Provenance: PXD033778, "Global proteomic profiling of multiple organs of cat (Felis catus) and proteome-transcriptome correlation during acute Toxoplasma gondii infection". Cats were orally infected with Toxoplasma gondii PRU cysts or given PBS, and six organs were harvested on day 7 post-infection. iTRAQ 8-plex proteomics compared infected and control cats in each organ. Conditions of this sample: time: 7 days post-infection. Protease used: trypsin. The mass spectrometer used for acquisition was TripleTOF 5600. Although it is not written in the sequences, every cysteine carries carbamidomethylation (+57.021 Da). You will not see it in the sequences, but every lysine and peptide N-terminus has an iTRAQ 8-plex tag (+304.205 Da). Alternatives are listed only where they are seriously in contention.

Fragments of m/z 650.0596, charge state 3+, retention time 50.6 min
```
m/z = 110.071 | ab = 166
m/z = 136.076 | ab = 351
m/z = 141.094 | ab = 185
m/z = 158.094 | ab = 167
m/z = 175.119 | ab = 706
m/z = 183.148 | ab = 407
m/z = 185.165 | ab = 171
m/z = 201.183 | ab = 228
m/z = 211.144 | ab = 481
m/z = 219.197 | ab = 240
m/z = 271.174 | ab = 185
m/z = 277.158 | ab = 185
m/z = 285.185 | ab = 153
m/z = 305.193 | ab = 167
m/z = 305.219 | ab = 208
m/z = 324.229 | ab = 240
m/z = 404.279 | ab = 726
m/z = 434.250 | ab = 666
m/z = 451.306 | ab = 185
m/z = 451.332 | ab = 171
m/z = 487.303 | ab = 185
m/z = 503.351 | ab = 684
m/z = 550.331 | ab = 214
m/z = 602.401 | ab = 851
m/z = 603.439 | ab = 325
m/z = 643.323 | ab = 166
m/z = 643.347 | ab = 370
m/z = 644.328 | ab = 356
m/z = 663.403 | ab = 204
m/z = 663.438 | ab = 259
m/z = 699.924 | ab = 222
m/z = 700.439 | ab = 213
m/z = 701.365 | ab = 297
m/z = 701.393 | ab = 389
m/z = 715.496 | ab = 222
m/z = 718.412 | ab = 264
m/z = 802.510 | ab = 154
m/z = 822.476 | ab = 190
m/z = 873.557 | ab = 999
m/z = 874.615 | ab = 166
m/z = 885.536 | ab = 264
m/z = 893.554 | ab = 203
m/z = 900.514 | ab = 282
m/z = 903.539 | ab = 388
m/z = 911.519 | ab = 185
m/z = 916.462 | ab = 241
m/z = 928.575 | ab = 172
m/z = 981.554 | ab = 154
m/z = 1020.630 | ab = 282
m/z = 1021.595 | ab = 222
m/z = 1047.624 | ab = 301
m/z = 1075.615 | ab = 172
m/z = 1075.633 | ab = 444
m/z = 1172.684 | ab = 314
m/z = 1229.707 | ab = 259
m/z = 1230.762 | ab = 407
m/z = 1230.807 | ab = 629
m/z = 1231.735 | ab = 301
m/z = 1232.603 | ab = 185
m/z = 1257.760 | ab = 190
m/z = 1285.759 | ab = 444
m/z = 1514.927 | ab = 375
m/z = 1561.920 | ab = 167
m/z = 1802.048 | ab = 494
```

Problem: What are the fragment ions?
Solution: [(175.12, "y1"), (550.33, "y4"), (873.56, "y7"), (1020.63, "y8"), (1230.76, "y10"), (1514.93, "y12"), (434.25, "b1"), (718.41, "b3"), (1075.62, "b6"), (1172.68, "b7"), (1285.76, "b8"), (699.92, "b9++"), (1561.92, "b10"), (158.09, "y1-NH3"), (271.17, "y2-NH3"), (701.39, "b3-NH3"), (911.52, "b5-NH3"), (822.48, "b11-NH3++"), (1047.62, "a6"), (1257.76, "a8"), (324.23, "internal-PIL"), (136.08, "Y immonium")]

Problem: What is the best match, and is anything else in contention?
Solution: EQRPLFPILYVIR (firm)

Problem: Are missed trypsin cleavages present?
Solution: Zero missed sites.

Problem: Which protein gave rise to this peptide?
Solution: SEC24 homolog A, COPII coat complex component (SEC24A, A0ABI7ZL66), residues 1050 to 1062.

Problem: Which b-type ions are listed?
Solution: b1, b3, b6, b7, b8, b9 and b10.

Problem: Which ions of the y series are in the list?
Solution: y1, y4, y7, y8, y10 and y12.